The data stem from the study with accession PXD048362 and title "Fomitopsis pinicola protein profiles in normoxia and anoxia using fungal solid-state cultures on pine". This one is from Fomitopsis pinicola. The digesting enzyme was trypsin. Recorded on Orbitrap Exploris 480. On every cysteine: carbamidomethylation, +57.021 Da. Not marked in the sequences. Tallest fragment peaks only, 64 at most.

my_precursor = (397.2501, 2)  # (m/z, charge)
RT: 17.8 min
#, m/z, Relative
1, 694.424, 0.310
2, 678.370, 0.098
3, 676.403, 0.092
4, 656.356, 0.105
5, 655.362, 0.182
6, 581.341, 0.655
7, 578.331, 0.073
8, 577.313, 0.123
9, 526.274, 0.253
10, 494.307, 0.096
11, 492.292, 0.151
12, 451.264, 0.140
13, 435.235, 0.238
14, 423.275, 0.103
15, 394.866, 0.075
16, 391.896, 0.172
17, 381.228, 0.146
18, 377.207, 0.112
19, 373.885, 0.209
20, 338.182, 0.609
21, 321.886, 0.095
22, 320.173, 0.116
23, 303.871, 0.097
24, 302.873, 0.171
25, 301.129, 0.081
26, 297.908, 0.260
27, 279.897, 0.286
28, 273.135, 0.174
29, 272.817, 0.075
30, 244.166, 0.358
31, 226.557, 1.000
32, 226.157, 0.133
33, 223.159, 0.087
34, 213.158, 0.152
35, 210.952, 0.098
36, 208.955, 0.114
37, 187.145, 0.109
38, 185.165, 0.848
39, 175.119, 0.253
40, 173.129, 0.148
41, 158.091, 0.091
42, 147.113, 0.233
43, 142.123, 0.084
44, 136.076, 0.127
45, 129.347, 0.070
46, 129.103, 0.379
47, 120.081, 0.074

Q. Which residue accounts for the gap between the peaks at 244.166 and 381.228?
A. The observed gap, 137.062, agrees with the residue mass of histidine (H), 137.059.

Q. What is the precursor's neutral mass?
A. Subtract 1.00728 from the m/z and multiply the result by 2: 792.486 Da.

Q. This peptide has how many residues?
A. Residues: 7.

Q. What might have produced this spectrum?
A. VLSLHPK (confidence 0.99)

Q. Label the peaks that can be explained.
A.
y1-18	129.103
y1	147.113
a2	185.165
b2	213.158
y2-18	226.157
y2	244.166
int SLH-18	320.173
int SLH	338.182
y3	381.228
int SLHP	435.235
int LSLH	451.264
y4	494.307
y5	581.341
y6-18	676.403
y6	694.424

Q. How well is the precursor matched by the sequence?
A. theoretical_mz=397.2502; error=-0.2 ppm.

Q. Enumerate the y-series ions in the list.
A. y1, y2, y3, y4, y5 and y6.

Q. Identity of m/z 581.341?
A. Ion: y5. m/z: 581.341. Corresponds to the last 5 residues (SLHPK), charge 1+.